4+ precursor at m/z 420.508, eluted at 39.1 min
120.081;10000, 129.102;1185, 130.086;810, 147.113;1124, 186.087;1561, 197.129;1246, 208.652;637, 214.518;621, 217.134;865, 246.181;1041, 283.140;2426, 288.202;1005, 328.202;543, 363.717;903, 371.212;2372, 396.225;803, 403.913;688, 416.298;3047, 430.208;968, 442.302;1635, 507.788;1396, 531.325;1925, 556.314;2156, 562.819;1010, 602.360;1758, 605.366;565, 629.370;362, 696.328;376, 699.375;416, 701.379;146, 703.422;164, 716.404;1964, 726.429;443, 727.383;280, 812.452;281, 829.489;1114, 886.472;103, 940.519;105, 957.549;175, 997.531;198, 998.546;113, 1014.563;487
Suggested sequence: DRPFRKPINLPVVK
Match probability: 90%
Modified residues: none
Elemental formula: C78H131N23O18
Calculated mass: 1678.0042 Da
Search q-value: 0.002
Taxon: Mus musculus
Ion assignments: 147.113 = y1 +K, 246.181 = y2 +V, 442.302 = y4 +PV, 562.819 = b9++, 129.102 = y1-H2O, 130.086 = y1-NH3, 120.081 = immonium F

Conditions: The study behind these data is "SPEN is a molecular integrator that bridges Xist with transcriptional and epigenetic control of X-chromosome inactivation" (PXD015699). The sample was obtained from Mus musculus. Sample conditions: material: nuclear extract; extract: GFP-trap immunoprecipitate. Digested with trypsin. Run on Q Exactive HF-X, fragmented with HCD.